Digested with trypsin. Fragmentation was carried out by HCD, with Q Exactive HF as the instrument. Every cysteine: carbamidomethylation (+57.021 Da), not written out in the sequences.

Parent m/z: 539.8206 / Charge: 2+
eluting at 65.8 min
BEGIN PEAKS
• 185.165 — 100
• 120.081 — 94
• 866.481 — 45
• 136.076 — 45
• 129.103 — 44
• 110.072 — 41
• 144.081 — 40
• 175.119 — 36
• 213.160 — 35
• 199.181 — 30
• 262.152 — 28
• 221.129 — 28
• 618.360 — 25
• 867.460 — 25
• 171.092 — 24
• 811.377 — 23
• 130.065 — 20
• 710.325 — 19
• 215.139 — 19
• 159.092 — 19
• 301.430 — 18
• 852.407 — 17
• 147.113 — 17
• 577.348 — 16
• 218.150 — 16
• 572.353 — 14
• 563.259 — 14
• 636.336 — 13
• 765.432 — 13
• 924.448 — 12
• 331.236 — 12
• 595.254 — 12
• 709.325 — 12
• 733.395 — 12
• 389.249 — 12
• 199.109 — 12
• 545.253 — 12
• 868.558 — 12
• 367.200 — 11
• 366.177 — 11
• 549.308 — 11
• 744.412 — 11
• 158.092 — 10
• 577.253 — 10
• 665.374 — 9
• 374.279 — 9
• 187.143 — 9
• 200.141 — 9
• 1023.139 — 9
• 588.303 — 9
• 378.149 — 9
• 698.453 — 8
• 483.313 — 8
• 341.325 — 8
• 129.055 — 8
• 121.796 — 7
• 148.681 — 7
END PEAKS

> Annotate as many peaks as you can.
| m/z | ion |
|---|---|
| 147.113 | y(1) |
| 218.150 | y(2) |
| 331.236 | y(3) |
| 618.360 | y(6) |
| 765.432 | y(7) |
| 866.481 | y(8) |
| 213.160 | b(2) |
| 129.103 | y(1)-H2O |
| 200.141 | y(2)-H2O |
| 185.165 | a(2) |
| 120.081 | imm F |

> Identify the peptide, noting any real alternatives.
VLTFGMVIAK
How sure: 99%
Other contenders: none found

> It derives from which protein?
Cholinephosphotransferase 1 (chpt1, Q7ZW02), residues 287 to 296.